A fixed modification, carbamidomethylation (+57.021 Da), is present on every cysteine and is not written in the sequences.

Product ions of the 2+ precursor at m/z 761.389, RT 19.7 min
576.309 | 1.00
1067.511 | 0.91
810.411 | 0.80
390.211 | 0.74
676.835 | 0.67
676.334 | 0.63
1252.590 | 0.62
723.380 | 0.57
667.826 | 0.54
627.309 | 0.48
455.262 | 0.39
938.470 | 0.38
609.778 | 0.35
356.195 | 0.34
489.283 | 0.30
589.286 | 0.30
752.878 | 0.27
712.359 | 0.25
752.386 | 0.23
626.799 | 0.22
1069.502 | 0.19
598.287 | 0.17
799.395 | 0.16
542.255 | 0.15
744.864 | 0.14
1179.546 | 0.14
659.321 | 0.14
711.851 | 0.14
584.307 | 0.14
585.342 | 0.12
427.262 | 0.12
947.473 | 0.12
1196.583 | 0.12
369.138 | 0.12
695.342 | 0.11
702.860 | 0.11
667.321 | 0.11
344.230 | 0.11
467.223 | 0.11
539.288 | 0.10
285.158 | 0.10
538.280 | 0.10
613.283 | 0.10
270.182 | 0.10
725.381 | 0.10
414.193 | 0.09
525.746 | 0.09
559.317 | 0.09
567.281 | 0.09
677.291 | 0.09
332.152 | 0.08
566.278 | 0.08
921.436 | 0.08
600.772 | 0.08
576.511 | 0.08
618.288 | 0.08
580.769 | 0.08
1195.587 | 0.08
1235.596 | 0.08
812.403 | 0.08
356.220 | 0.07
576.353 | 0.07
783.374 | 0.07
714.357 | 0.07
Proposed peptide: VAVGQEQSFSVNTR
ID confidence: very high, 99%
Formula: C64H104N20O23; Calculated monoisotopic mass: 1520.7583 Da; Cleavages seen: 11 of 13; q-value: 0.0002; Observed mass: 1520.763 Da; Residues whose order the peaks leave open: N12-R14
Fragment assignments: 270.182 (b3), 285.158 (VGQ internal), 356.195 (AVGQ internal), 390.211 (y3), 455.262 (b5), 489.283 (y4), 525.746 (y9-17^2+), 567.281 (b6-17), 576.309 (y5), 584.307 (b6), 589.286 (y10-18^2+), 598.287 (y10^2+), 618.288 (y11-17^2+), 626.799 (y11^2+), 667.321 (y12-18^2+), 667.826 (y12-17^2+), 676.334 (y12^2+), 676.835 (y12^2+ isotope), 695.342 (b7-17), 711.851 (y13^2+), 712.359 (b7), 723.380 (y6), 752.386 (precursor-18^2+), 752.878 (precursor-17^2+), 799.395 (b8), 810.411 (y7), 921.436 (y8-17), 938.470 (y8), 1067.511 (y9), 1195.587 (y10), 1252.590 (y11)

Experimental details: The material is from Ovis aries. The peptides come from proteins digested with trypsin. For these measurements the instrument was timsTOF Pro.